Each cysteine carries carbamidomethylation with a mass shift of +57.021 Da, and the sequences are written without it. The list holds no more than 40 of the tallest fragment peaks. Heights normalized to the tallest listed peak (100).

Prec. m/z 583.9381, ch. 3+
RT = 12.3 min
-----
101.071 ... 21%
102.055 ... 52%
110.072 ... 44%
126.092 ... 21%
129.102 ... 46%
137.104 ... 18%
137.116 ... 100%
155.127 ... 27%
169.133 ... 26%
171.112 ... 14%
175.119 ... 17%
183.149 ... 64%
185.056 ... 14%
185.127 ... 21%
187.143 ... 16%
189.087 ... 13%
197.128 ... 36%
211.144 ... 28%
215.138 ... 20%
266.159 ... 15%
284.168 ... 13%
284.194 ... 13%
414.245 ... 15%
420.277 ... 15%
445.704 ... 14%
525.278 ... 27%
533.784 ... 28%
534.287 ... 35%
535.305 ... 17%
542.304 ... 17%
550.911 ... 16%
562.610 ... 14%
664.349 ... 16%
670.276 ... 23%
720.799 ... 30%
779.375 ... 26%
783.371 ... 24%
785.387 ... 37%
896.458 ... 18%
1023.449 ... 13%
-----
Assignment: VPLTSNDDEDEDK[Label:13C(6)15N(2)]EK[Label:13C(6)15N(2)]
Estimated probability: 99%
Elemental formula: C58[13C]12H112N14[15N]4O33; Monoisotopic mass: 1748.7923 Da; Precursor mass error: +0.1 ppm; Cleavages seen: 11 of 14; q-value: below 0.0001; Protein match: Shugoshin 2 (SGO2, Q562F6); Neutral mass: 1748.792 Da
Annotation:
m/z 155.127: y1
m/z 284.168: y2
m/z 420.277: y3
m/z 535.305: y4
m/z 664.349: y5
m/z 779.375: y6
m/z 1023.449: y8
m/z 670.276: y11++
m/z 720.799: y12++
m/z 550.911: y14+++
m/z 197.128: b2
m/z 137.116: y1-H2O
m/z 266.159: y2-H2O
m/z 445.704: y7-H2O++
m/z 169.133: a2
m/z 102.055: E immonium

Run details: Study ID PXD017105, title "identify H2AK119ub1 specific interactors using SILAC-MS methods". Sampled organism(s): Homo sapiens. Sample conditions: strain: HEK293T; material: nuclear extract pull-down; extract: mononucleosome pull-down, in-gel digest; bait: H2AK119ub1 mononucleosome and unmodified H2A mononucleosome mixed. The proteins had been digested by trypsin. The mass spectrometer used was Q Exactive, with HCD as the fragmentation method.